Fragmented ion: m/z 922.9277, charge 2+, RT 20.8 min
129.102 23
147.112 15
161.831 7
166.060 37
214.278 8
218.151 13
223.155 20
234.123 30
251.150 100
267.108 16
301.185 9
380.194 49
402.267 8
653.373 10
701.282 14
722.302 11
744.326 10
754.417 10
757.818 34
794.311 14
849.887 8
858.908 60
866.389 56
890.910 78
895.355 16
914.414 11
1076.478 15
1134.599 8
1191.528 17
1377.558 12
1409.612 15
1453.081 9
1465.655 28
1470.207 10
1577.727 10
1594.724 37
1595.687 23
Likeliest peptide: IHEGC[+125.0477]EEPATHNALAK
Estimated probability: 90%
Theoretical neutral mass: 1843.8523 Da | Precursor error: -6.2 ppm | Bond coverage: 10 of 15 | Source protein: Clathrin heavy chain 1 (Cltc, P11442) | Position in protein: 866-881 | Order taken from the database: G4-E6, E7-A9, H11-N12
Interpreted peaks: [(147.11, "y1 +K"), (218.15, "y2 +A"), (402.27, "y4 +AL"), (653.37, "y6 +HN"), (754.42, "y7 +T"), (1465.66, "y13"), (1594.72, "y14 +E"), (866.39, "y15 2+ +H"), (251.15, "b2 +IH"), (380.19, "b3 +E"), (794.31, "b6 +GC[+125.0477]E"), (722.30, "b12 2+"), (757.82, "b13 2+ +A"), (849.89, "b15 2+ +LA"), (129.10, "y1-H2O"), (223.16, "a2"), (914.41, "precursor-NH3 2+"), (267.11, "internal HE")]

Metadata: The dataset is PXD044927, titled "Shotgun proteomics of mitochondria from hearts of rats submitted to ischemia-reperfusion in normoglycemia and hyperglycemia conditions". Sampled organism(s): Rattus norvegicus. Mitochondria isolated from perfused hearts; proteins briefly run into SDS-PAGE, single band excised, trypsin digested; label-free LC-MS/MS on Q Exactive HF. Sample details: material: cardiac mitochondria; treatment: ex vivo ischemia-reperfusion; medium: hyperglycemic Krebs-Henseleit buffer. enzyme=trypsin. For these measurements the instrument was Q Exactive HF.